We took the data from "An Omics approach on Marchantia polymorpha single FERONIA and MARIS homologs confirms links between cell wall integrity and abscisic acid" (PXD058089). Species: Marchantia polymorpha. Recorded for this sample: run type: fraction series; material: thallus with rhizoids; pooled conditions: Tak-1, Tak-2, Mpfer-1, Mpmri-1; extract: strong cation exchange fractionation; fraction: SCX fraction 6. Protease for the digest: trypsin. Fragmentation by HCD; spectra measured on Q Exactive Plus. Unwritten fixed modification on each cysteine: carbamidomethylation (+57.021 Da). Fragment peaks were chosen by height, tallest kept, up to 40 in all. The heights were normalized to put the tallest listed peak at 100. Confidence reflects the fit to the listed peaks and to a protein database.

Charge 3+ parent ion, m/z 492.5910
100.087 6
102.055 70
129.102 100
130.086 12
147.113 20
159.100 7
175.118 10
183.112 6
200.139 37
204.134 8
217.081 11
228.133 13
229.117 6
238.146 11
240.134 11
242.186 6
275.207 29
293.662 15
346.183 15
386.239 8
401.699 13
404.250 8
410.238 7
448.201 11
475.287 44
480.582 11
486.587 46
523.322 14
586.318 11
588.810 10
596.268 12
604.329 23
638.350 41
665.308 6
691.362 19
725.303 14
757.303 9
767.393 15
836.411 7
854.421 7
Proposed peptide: EGLKLDESEAEKK
Chance of being right: 99%
PTMs: none; Elemental formula: C62H106N16O25; Theoretical neutral mass: 1474.7515 Da; Neutral mass: 1474.751 Da; Stretches of unproven order: E1-L3, K4-E7
Peak assignments:
100.087 6 ?
102.055 70 a1
129.102 100 y1-H2O
130.086 12 y1-NH3
147.113 20 y1
159.100 7 ?
175.118 10 ?
183.112 6 ?
200.139 37 ?
204.134 8 ?
217.081 11 internal ES
228.133 13 ?
229.117 6 internal LD
238.146 11 y4^2
240.134 11 ?
242.186 6 internal LK
275.207 29 y2
293.662 15 y5-H2O^2
346.183 15 y6^2
386.239 8 y3-H2O
401.699 13 y7-H2O^2
404.250 8 y3
410.238 7 b4-H2O
448.201 11 ?
475.287 44 y4
480.582 11 ?
486.587 46 precursor-H2O^3
523.322 14 b5-H2O
586.318 11 y5-H2O
588.810 10 y10^2
596.268 12 ?
604.329 23 y5
638.350 41 b6-H2O
665.308 6 ?
691.362 19 y6
725.303 14 ?
757.303 9 ?
767.393 15 b7-H2O
836.411 7 ?
854.421 7 b8-H2O